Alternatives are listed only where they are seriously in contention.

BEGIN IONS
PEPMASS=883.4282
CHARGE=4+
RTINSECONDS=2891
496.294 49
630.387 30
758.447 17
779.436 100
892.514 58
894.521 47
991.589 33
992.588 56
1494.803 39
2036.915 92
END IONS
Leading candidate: VPLGANVQIVMGDVTPASDLHHPFHLHGYDFF (0.60); or anything else (0.40)
Neutral mass: 3529.684 Da
Fragment matches: y17 2036.915, b8 779.436, b9 +I 892.514, b10 +V 991.589, b15 1494.803

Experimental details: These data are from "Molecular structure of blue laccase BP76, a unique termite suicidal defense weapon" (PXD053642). Sample species: Neocapritermes taracua. The sample: material: purified blue laccase BP76 protein; extract: LysC and trypsin digest. For digestion, trypsin was used. Tandem mass spectra were obtained on timsTOF SCP.